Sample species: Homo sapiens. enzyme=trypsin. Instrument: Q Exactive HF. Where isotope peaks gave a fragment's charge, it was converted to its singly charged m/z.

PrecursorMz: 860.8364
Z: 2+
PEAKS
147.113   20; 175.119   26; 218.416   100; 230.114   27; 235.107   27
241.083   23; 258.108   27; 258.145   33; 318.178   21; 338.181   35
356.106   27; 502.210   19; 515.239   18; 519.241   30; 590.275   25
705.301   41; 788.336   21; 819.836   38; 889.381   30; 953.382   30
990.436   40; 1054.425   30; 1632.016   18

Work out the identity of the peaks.
| m/z | ion |
|---|---|
| 147.113 | y1 +K |
| 519.241 | y4 +NEE |
| 590.275 | y5 +A |
| 705.301 | y6 +D |
| 953.382 | y8 +TM[Oxidation] |
| 1054.425 | y9 +T |
| 258.108 | b2 +QE |
| 258.145 | y2-H2O |
| 502.210 | y4-NH3 |
| 788.336 | y7-CH4SO |
| 889.381 | y8-CH4SO |
| 990.436 | y9-CH4SO |
| 241.083 | b2-NH3 |
| 356.106 | b3-NH3 |
| 230.114 | a2 |

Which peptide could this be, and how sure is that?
{"QEDFM[Oxidation]TTM[Oxidation]DANEEK": "99%"}